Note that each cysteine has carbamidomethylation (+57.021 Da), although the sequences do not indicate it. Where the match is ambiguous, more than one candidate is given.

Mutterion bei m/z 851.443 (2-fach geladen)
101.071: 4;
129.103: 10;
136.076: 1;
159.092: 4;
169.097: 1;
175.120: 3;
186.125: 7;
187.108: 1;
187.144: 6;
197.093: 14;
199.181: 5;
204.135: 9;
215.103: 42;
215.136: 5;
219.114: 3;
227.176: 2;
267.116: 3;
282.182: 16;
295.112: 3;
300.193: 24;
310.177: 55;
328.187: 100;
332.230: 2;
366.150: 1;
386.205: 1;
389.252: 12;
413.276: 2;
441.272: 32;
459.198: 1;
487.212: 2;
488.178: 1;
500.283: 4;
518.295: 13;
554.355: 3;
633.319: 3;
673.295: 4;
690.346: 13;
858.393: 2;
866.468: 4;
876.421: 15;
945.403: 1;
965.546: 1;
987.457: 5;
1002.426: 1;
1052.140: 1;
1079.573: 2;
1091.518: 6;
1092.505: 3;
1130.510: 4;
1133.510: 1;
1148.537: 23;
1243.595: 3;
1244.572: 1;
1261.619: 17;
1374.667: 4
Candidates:
1. [Acetyl]-ATLILGSQWGDEGKGK [0.99]
Molecular formula: C75H120N20O25
Calculated monoisotopic mass: 1700.8733 Da
Intensity explained: 85%
Bond coverage: 12 of 15
Order not fixed by the main ion series: A1-T2, S7-Q8, G15-K16
Fragment matches: [(101.071, "imm(Q)"), (129.103, "y1-H2O"), (159.092, "imm(W)"), (186.125, "y2-H2O"), (187.108, "a2"), (197.093, "b2-H2O"), (199.181, "internal-LI-CO"), (204.135, "y2"), (215.103, "b2"), (227.176, "internal-LI"), (300.193, "a3"), (310.177, "b3-H2O"), (328.187, "b3"), (332.230, "y3"), (386.205, "internal-LGSQ"), (389.252, "y4"), (413.276, "a4"), (441.272, "b4"), (459.198, "internal-GSQW"), (488.178, "internal-WGDE"), (500.283, "y5-H2O"), (518.295, "y5"), (554.355, "b5"), (633.319, "y6"), (690.346, "y7"), (876.421, "y8"), (987.457, "y9-NH3"), (1091.518, "y10"), (1148.537, "y11"), (1261.619, "y12")]

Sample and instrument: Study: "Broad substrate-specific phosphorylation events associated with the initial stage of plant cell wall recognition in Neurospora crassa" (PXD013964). The biological material was derived from Neurospora crassa. Sample conditions: strain: FGSC 2489; genotype: wild type; medium: Vogel's salts, pre-grown on 2% sucrose; treatment: cellobiose; dose: 0.5%; time: 2 minute. Proteolytic enzyme: trypsin. Mass spectrometer used: Q Exactive.